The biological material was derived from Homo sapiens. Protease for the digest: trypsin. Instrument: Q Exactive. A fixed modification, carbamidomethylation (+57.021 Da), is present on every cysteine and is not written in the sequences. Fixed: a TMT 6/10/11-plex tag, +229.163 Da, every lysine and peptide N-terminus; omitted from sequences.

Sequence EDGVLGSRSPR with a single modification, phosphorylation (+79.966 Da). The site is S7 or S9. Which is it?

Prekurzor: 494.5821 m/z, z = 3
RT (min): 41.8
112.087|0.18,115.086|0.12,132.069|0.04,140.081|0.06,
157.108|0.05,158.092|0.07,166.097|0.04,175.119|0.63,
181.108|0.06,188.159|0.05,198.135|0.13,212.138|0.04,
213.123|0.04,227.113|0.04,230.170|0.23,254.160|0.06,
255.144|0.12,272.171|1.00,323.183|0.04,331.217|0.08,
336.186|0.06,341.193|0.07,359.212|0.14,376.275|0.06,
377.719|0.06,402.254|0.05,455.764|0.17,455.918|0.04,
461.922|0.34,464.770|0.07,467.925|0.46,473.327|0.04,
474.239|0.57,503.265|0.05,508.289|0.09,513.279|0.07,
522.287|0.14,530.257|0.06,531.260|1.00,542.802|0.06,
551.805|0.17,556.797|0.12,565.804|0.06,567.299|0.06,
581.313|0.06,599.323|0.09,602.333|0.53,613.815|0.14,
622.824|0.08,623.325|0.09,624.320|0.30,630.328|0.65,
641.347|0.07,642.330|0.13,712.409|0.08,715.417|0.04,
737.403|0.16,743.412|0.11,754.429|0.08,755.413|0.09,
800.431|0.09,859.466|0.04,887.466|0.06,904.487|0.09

The modification is placed on S9, which gives EDGVLGSRS[+79.9663]PR. What is seen for b8^2+ at 522.287 and b7 at 887.466 fits S9 and does not fit S7.

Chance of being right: 99%
Matched peaks:
| m/z | ion |
|---|---|
| 112.087 | immonium R-NH3 |
| 157.108 | y1-H2O |
| 158.092 | y1-NH3 |
| 175.119 | y1 |
| 230.170 | whole tag |
| 254.160 | y2-H2O |
| 255.144 | y2-NH3 |
| 272.171 | y2 |
| 331.217 | a1 |
| 341.193 | y3-H3PO4 |
| 359.212 | b1 |
| 377.719 | y7-H3PO4^2+ |
| 455.764 | y9-H3PO4^2+ |
| 461.922 | precursor-H3PO4^3+ |
| 474.239 | b2 |
| 503.265 | a3 |
| 513.279 | b8-H2O^2+ |
| 522.287 | b8^2+ |
| 531.260 | b3 |
| 556.797 | b9-H3PO4^2+ |
| 602.333 | a4 |
| 630.328 | b4 |
| 641.347 | y6-H3PO4 |
| 715.417 | a5 |
| 743.412 | b5 |
| 754.429 | y7-H3PO4 |
| 800.431 | b6 |
| 859.466 | a7 |
| 887.466 | b7 |